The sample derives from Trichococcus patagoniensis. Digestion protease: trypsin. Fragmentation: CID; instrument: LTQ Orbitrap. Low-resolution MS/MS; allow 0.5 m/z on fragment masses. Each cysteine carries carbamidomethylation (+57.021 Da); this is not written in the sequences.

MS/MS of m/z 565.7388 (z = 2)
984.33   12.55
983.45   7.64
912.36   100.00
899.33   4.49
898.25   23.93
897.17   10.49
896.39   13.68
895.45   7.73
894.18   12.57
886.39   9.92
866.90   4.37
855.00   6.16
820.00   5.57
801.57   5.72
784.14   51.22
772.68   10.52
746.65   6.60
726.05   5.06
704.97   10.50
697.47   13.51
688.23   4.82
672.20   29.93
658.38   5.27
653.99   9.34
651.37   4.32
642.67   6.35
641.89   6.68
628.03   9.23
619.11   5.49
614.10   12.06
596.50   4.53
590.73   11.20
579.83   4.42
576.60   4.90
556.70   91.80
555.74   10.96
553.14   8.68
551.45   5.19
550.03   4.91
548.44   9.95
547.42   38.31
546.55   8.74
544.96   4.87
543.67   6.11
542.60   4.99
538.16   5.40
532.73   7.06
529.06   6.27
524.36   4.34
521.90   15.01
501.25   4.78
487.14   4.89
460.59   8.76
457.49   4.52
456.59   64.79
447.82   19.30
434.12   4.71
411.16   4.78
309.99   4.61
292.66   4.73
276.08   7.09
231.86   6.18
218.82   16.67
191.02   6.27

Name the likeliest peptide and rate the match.
SMQSEYEEK 99%

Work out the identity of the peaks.
191.02: a2
218.82: b2
276.08: y2
434.12: b4
447.82: y7-H2O 2+
456.59: y7 2+
556.70: precursor-H2O 2+
697.47: y5
784.14: y6
912.36: y7
984.33: b8

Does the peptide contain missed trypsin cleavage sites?
It has none.

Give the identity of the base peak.
The m/z 912.36 peak is y7, meaning the last 7 residues (QSEYEEK), charge 1+.

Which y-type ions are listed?
y2, y5, y6 and y7.

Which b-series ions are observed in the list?
b2, b4 and b8.